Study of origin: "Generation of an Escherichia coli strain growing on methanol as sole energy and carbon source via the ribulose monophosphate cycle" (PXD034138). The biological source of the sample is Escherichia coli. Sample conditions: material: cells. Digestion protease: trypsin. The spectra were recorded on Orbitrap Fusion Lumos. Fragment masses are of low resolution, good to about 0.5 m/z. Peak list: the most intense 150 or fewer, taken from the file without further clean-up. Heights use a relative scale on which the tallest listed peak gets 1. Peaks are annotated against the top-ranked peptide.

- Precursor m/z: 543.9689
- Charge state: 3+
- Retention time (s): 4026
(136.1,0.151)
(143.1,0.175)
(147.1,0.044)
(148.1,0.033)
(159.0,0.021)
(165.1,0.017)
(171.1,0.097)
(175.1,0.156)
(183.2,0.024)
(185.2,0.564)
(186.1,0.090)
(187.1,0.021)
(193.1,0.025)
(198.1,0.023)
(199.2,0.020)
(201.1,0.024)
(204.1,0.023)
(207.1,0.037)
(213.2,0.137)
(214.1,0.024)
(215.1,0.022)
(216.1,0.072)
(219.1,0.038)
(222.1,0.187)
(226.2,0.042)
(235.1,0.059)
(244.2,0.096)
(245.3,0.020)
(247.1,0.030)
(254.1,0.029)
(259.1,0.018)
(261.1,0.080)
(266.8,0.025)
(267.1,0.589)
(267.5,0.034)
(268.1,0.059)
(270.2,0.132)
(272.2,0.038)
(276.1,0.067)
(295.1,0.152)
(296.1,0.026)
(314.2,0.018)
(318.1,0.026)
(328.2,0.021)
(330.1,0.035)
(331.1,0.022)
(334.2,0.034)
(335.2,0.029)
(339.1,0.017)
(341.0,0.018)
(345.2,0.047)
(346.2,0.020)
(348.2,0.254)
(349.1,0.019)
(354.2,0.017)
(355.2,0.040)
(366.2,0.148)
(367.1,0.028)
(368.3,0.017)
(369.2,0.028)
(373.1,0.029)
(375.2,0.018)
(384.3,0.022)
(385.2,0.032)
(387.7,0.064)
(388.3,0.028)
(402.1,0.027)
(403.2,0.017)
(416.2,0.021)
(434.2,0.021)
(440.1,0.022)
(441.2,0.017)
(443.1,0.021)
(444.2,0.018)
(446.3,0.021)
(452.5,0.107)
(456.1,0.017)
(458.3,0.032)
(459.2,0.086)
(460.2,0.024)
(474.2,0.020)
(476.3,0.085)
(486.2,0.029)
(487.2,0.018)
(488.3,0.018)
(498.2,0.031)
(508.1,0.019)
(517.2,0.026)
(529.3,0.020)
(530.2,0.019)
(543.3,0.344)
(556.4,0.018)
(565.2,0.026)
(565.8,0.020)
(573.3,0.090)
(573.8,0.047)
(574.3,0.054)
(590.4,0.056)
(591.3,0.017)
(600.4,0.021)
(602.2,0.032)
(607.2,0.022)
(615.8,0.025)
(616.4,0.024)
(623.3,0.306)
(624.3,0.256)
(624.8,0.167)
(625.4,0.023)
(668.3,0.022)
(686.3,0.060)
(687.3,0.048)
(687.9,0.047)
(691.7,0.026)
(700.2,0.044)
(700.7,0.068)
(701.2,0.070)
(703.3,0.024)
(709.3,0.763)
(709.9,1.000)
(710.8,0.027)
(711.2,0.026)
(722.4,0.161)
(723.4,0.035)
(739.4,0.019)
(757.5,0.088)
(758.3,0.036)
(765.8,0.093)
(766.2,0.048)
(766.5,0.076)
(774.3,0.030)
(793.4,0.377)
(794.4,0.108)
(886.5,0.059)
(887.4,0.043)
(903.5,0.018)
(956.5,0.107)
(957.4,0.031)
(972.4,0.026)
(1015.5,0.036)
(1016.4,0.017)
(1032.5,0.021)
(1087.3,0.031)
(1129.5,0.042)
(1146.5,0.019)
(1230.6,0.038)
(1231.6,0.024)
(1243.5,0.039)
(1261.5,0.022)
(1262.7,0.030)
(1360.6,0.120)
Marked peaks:
175.1 y1
185.2 a2
213.2 b2
270.2 b3
452.5 y8++
573.3 y5-NH3
590.4 y5
591.3 y5 isotope
709.3 y13++
765.8 y14++
903.5 y8
1032.5 y9
1146.5 y10
1360.6 y12
Sequences that fit:
1. VIGITNEEAISTARR - secure
Mods: none
Calculated mass: 1628.8846 Da
Precursor mass error: +0.2 ppm
Share of listed intensity explained: 21%
Species: Escherichia coli
Neutral mass: 1628.885 Da